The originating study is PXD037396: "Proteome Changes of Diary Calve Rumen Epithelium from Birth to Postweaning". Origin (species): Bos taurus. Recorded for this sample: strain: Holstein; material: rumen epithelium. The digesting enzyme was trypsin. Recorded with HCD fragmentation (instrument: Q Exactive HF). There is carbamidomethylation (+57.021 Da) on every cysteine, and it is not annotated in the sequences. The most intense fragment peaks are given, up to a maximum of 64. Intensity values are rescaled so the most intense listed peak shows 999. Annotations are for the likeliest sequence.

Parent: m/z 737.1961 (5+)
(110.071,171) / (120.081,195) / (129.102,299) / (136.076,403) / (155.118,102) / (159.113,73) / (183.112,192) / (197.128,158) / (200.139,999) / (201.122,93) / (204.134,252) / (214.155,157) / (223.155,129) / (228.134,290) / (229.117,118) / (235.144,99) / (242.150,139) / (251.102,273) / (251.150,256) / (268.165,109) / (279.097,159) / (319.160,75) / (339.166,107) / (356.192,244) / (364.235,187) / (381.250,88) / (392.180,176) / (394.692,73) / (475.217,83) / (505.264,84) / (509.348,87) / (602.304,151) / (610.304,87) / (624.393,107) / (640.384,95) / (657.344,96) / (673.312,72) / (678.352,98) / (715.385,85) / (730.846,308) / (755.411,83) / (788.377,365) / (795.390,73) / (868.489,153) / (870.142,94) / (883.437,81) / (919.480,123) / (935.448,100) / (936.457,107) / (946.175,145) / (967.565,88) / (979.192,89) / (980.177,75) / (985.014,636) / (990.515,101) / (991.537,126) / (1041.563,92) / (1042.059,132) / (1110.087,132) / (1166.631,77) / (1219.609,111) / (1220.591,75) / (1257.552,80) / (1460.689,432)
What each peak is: [(204.134, "y2 +GK"), (319.160, "y3 +N[Deamidated]"), (788.377, "y7"), (394.692, "y7^2"), (935.448, "y8 +F"), (1460.689, "y13"), (730.846, "y13^2"), (985.014, "y18^2"), (1041.563, "y19^2 +I"), (1110.087, "y20^2 +H"), (1166.631, "y21^2 +I"), (870.142, "y23^3 +YI"), (946.175, "y25^3 +DL"), (979.192, "y26^3 +V"), (228.134, "b2 +NL"), (356.192, "b3 +Q"), (129.102, "y1-H2O"), (673.312, "y6-H2O"), (339.166, "b3-NH3"), (1219.609, "b10-H2O"), (1220.591, "b10-NH3"), (200.139, "a2"), (197.128, "PV internal"), (201.122, "LD-CO internal"), (214.155, "LQ-CO internal"), (223.155, "IH-CO internal"), (229.117, "LD internal"), (242.150, "LQ internal"), (251.102, "DY-CO internal"), (251.150, "IH internal"), (268.165, "PVA internal"), (279.097, "DY internal"), (364.235, "IIH internal"), (381.250, "IPVA internal"), (392.180, "LDY internal"), (505.264, "DLYI internal"), (110.071, "immonium H"), (120.081, "immonium F"), (136.076, "immonium Y"), (936.457, "y8+i"), (1042.059, "y19^2+i")]
Possible sequences:
1. NLQLDYVDLYIIHIPVALKPGEELFPKDEN[Deamidated]GK | 0.90
PTMs: deamidation on N30
Error: +2.7 ppm
Matched intensity: 78%
Backbone bonds with an ion: 14 of 31
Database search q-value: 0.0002
Species: Bos taurus
Neutral mass: 3680.944 Da
Residues the ladder does not order: N1-L2, L4-Y6, D8-L9, Y10-I11, P15-K19, P20-L24, P26-E29, G31-K32